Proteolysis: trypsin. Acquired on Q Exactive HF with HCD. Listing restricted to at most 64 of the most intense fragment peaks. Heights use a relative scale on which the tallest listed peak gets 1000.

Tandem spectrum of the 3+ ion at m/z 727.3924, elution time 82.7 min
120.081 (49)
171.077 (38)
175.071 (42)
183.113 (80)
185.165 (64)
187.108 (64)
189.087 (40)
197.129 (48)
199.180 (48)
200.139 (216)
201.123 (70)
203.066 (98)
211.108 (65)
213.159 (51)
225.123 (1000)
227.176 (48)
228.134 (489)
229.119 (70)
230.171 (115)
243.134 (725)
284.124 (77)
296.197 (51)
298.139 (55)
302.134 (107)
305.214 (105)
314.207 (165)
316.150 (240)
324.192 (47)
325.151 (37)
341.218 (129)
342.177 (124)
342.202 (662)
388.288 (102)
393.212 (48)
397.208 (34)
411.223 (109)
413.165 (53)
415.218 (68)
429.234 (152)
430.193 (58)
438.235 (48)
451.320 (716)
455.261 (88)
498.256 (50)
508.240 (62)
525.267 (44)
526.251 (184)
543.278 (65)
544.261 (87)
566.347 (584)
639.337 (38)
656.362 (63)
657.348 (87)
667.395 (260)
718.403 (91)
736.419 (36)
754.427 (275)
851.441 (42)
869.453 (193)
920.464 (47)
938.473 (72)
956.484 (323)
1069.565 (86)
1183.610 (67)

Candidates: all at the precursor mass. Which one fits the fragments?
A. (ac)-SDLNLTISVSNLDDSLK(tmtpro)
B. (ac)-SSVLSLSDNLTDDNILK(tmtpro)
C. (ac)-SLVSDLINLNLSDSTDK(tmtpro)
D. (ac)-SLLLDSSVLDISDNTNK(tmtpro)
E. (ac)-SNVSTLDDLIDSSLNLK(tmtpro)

Select C ((ac)-SLVSDLINLNLSDSTDK(tmtpro)).

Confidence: secure
Peak annotations:
  225.12 b2-H2O
  243.13 b2
  451.32 y1
  342.20 b3
  566.35 y2
  228.13 internal IN
  956.48 y6
  754.43 y4
  667.40 y3
  316.15 internal SDL
  200.14 internal IN-CO
  869.45 y5
  526.25 b5-H2O
  314.21 a3
  429.23 b4
  341.22 internal LIN
  342.18 internal NLN
  411.22 b4-H2O
  302.13 internal VSD
  305.21 intact tag
  203.07 internal SD
  455.26 internal INLN
  657.35 b6
  544.26 b5
  1069.57 y7
  183.11 internal LS-H2O
  284.12 internal VSD-H2O
  938.47 y6-H2O
  201.12 internal LS
  229.12 internal DL
  415.22 internal LVSD
  1183.61 y8
  185.17 internal LV-CO
  187.11 internal VS
  430.19 internal NLSD
  298.14 internal SDL-H2O
  213.16 internal LV
  227.18 internal LI
  199.18 internal LI-CO
  324.19 b3-H2O
  175.07 internal SD-CO
  851.44 y5-H2O
  189.09 internal ST
  171.08 internal ST-H2O
  639.34 b6-H2O
  736.42 y4-H2O